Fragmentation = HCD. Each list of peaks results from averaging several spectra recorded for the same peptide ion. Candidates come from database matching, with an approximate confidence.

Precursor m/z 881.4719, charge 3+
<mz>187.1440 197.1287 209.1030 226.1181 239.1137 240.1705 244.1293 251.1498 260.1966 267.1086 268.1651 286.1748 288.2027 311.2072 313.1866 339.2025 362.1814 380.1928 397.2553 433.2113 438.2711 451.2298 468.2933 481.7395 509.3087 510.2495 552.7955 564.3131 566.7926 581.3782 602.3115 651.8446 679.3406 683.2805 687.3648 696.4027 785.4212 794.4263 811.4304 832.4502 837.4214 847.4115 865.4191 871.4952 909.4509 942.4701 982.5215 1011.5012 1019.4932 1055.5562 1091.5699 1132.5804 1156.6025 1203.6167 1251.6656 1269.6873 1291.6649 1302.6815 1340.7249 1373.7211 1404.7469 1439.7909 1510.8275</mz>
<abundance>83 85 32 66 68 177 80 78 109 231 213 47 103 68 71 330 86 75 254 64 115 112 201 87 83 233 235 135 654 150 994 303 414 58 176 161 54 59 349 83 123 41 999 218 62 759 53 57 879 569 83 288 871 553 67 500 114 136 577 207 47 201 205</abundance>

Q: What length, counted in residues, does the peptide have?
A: 24 amino acid residues.

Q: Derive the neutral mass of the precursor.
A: The expression (m/z − 1.00728) × 3 evaluates to 2641.394 Da.

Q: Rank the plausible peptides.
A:
1) HELALDWPGIAVALTLMDDIAHLK, probability 99%

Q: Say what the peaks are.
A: {"260.20": "y2", "397.26": "y3", "468.29": "y4", "581.38": "y5", "696.40": "y6", "811.43": "y7", "942.47": "y8", "1055.56": "y9", "1156.60": "y10", "1269.69": "y11", "1340.72": "y12", "1439.79": "y13", "1510.83": "y14", "267.11": "b2", "380.19": "b3", "451.23": "b4", "226.12": "b4²⁺", "564.31": "b5", "679.34": "b6", "865.42": "b7", "433.21": "b7²⁺", "481.74": "b8²⁺", "1019.49": "b9", "510.25": "b9²⁺", "1132.58": "b10", "566.79": "b10²⁺", "1203.62": "b11", "602.31": "b11²⁺", "1302.68": "b12", "651.84": "b12²⁺", "1373.72": "b13", "687.36": "b13²⁺", "794.43": "b15²⁺", "1251.67": "y11-H2O", "832.45": "y16-NH3²⁺", "362.18": "b3-H2O", "847.41": "b7-H2O", "785.42": "b15-H2O²⁺", "239.11": "a2", "837.42": "a7", "209.10": "int AH", "251.15": "int HL", "268.17": "int PGI", "286.17": "int ALT", "339.20": "int PGIA", "438.27": "int PGIAV", "509.31": "int PGIAVA"}